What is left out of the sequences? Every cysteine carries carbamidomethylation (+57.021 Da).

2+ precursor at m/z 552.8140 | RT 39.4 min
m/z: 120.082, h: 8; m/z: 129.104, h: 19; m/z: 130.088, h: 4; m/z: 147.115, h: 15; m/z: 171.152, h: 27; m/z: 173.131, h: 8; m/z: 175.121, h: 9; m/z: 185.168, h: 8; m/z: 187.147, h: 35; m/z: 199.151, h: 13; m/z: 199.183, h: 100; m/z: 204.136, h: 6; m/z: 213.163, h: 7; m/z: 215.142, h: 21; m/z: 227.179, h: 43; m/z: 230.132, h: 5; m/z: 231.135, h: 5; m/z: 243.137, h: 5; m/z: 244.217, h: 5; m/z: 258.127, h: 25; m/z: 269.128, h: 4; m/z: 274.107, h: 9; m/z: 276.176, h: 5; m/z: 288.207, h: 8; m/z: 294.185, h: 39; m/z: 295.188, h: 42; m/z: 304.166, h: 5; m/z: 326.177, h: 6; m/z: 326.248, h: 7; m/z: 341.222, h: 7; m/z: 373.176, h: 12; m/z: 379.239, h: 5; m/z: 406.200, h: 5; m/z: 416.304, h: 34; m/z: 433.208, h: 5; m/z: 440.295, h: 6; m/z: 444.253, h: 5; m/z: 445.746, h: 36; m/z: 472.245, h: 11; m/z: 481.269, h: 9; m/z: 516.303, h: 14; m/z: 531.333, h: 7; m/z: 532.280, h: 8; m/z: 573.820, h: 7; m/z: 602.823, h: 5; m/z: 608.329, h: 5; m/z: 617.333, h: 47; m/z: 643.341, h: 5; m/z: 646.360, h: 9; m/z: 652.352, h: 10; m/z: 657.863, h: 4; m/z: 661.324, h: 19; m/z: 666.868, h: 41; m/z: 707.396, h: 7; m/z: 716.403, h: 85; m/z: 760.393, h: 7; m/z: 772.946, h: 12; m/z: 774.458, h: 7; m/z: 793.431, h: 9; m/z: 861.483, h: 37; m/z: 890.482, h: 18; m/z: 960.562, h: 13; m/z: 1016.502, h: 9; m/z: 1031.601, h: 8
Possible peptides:
  TIPGNAYALGK (90%)
Precursor mass error: +14.4 ppm
From protein: Arginine repressor (argR, A0AAW9K503)
Protein positions: 98-108
Taxon: Carnobacterium maltaromaticum
Residues whose order the peaks leave open: T1-I2, G4-L9
Fragment ions: y(1) = 147.115, y(2) = 204.136, y(8) = 793.431, y(9) = 890.482, y(9) 2+ = 445.746, b(2) = 215.142, y(1)-H2O = 129.104, y(1)-NH3 = 130.088, b(3)-H2O = 294.185, a(2) = 187.147
Another precursor seems to contribute: IIVVSDAVSKDDLRK [z=3] - b(2) = 227.179, b(3) = 326.248, y(3) = 416.304, y(4) = 531.333, y(5) = 646.360, y(6) = 774.458, y(8) = 960.562, y(9) = 1031.601

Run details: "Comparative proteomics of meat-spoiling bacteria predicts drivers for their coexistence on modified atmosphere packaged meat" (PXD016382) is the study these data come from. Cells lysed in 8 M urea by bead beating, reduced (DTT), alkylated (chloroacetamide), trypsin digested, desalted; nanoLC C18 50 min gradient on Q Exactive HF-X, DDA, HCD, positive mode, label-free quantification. Recorded for this sample: material: bacterial cells; medium: meat simulation medium; time: exponential growth phase. The protease used was trypsin. Recorded with HCD fragmentation (instrument: Q Exactive HF-X).